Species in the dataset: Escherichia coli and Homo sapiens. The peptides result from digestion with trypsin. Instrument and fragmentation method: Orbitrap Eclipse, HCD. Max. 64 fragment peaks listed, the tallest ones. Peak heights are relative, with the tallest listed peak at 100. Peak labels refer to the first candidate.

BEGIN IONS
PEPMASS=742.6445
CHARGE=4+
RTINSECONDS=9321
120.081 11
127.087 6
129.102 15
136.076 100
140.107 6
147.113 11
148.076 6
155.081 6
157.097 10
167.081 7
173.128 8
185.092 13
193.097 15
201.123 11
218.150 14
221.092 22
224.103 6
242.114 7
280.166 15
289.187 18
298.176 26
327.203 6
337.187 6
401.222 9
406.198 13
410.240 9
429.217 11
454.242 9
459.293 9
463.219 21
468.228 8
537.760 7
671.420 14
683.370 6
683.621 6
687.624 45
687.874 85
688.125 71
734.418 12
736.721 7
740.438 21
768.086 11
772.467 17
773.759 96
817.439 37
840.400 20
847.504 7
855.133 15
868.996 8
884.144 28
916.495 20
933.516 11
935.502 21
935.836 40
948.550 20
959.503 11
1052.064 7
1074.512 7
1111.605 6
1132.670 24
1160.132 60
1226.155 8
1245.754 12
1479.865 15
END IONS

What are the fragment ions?
imm. F at 120.081; int GP-CO at 127.087; y1-H2O at 129.102; imm. Y at 136.076; y1 at 147.113; int GP at 155.081; int PS-CO at 157.097; int PS-H2O at 167.081; int PS at 185.092; a2 at 193.097; y2-NH3 at 201.123; y2 at 218.150; b2 at 221.092; int GPS-H2O at 224.103; int GPS at 242.114; int PSL-H2O at 280.166; y3 at 289.187; int PSL at 298.176; int PSLM at 429.217; int PGGNK at 454.242; y5 at 459.293; y25^4+ at 687.624; y25^4+ isotope at 687.874; y25^4+ 2nd isotope at 688.125; y7 at 734.418; y13^2+ at 740.438; y21^3+ at 773.759; y22^3+ at 817.439; y8 at 847.504; y23^3+ at 855.133; y15^2+ at 868.996; y24^3+ at 884.144; y25^3+ at 916.495; y16^2+ at 933.516; y26^3+ at 935.502; y26^3+ isotope at 935.836; y9 at 948.550; y20^2+ at 1111.605; y10 at 1132.670; y21^2+ at 1160.132; y11 at 1245.754; y13 at 1479.865

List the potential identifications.
YGPSLMPGGNKEAWPHIK[Propionyl]TIFQGIAAK (prob. 90%)